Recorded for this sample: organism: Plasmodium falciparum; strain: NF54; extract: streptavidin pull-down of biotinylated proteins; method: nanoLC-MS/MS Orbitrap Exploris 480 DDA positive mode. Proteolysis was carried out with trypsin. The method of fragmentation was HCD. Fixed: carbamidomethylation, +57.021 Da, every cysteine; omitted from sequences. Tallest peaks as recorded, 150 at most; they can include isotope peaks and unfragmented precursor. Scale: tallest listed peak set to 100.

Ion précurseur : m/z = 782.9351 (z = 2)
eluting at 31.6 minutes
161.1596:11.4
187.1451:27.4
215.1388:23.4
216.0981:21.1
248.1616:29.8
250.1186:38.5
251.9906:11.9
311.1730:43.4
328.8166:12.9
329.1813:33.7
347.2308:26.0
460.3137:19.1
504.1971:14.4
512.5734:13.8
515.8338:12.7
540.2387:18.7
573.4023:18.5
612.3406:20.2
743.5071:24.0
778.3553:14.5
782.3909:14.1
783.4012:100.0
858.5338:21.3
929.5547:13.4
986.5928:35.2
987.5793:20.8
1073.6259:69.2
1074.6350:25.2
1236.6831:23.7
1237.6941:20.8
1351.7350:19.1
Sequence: ITNYSGADGILIVTK
Estimated confidence: secure, 99%
PTMs: none | Formula: C70H117N17O23 | Precursor error: +3.1 ppm | Intensity explained: 58% | Backbone bonds with an ion: 10 of 14 | Precursor neutral mass: 1563.856 Da | Order taken from the database: I1-T2, G6-A7, G9-I10, T14-K15
Ion assignments: [(187.1451, "a2"), (215.1388, "b2"), (216.0981, "internal-TN"), (248.1616, "y2"), (311.1730, "b3-H2O"), (329.1813, "b3"), (347.2308, "y3"), (460.3137, "y4"), (573.4023, "y5"), (743.5071, "y7"), (858.5338, "y8"), (986.5928, "y10"), (1073.6259, "y11"), (1074.6350, "y11 13C"), (1236.6831, "y12"), (1237.6941, "y12 13C")]